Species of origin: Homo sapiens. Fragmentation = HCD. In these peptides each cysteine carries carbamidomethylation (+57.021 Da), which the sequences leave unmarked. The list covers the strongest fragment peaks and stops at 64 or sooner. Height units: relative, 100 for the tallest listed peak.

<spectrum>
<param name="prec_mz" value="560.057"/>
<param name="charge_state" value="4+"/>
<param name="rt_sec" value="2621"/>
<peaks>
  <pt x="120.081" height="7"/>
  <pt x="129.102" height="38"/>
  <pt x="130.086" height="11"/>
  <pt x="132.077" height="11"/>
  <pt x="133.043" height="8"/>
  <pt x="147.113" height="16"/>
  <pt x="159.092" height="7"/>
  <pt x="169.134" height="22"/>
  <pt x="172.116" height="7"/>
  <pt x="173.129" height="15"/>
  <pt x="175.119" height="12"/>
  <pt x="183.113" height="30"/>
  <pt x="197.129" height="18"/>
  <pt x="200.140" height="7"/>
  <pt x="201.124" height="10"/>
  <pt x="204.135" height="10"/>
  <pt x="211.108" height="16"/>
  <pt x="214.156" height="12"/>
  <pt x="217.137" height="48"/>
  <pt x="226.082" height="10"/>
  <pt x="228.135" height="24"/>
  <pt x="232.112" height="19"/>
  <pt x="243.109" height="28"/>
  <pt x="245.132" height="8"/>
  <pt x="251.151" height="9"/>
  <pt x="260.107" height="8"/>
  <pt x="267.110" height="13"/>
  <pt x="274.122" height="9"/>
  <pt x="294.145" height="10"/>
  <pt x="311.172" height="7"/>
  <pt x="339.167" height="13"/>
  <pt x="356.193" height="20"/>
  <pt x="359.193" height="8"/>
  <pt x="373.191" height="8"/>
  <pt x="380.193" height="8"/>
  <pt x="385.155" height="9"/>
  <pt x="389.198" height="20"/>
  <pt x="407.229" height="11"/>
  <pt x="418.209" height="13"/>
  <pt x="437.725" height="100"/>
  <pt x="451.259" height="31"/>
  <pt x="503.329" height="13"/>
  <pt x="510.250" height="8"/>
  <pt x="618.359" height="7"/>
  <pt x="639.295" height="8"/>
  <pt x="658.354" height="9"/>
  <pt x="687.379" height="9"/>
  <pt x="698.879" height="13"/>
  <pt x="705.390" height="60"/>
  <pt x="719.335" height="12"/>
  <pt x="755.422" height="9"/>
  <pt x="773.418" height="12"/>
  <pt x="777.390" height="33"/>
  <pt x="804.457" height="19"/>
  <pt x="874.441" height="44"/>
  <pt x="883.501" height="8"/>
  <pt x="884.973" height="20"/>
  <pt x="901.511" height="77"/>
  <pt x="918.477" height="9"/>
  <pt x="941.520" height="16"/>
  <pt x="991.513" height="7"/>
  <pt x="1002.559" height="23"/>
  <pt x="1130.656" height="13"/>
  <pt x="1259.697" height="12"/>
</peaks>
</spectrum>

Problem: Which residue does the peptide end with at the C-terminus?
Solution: K, lysine.

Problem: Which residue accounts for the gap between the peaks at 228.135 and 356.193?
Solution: Observed difference: 128.058. Matching residue: glutamine (Q). Residue mass: 128.059.

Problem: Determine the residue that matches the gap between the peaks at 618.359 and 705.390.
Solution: A difference of 87.031 is observed; it matches serine (S), residue mass 87.032.

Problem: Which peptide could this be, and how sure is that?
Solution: LNQLCVLHEKTPVSDRVTK - confident

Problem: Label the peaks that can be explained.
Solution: 129.102 y1-H2O, 130.086 y1-NH3, 133.043 imm. C(cam), 147.113 y1, 200.140 a2, 211.108 b2-NH3, 228.135 b2, 339.167 b3-NH3, 356.193 b3, 359.193 internal EKT, 373.191 internal LCV, 380.193 internal LHE, 451.259 y8++, 503.329 y4, 510.250 internal CVLH, 618.359 y5, 687.379 y6-H2O, 698.879 y12++, 705.390 y6, 755.422 y13++, 804.457 y7, 883.501 y8-H2O, 884.973 y15++, 901.511 y8, 941.520 y16++, 1002.559 y9, 1130.656 y10, 1259.697 y11

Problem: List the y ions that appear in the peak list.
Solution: y1, y4, y5, y6, y7, y8, y9, y10, y11, y12, y13, y15 and y16.

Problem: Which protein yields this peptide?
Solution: Albumin (ALB, P02768), residues 481 to 499.

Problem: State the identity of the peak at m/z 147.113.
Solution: m/z 147.113 is y1: the last residue (K), charge 1+.